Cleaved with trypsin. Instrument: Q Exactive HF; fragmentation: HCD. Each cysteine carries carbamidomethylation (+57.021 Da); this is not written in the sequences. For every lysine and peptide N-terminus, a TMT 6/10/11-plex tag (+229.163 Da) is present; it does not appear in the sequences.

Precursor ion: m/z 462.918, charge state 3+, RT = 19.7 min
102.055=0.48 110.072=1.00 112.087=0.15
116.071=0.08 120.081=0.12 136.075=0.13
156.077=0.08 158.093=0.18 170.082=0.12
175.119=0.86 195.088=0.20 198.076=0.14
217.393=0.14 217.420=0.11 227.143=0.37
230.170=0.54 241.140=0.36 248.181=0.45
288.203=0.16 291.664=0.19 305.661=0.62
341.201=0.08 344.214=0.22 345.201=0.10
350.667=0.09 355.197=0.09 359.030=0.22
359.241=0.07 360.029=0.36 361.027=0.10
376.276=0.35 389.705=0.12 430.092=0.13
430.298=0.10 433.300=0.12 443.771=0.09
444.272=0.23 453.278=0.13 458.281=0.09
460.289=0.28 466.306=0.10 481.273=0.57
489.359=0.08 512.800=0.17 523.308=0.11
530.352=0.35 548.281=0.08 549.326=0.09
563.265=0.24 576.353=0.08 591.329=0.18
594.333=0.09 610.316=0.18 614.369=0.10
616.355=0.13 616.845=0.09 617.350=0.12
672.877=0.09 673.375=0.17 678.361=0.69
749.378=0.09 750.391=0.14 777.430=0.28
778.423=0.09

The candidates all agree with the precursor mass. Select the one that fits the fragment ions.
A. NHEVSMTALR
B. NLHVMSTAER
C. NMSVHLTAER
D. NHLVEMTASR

Choose A, NHEVSMTALR.

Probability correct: 0.99
Peak assignments:
175.119  y1
288.203  y2
359.241  y3
460.289  y4
591.329  y5
678.361  y6
777.430  y7
344.214  b1
481.273  b2
241.140  b2 2+
610.316  b3
305.661  b3 2+
355.197  b4 2+
158.093  y1-NH3
389.705  b5-H2O 2+
453.278  a2
102.055  immonium E
110.072  immonium H
112.087  immonium R-NH3
230.170  whole tag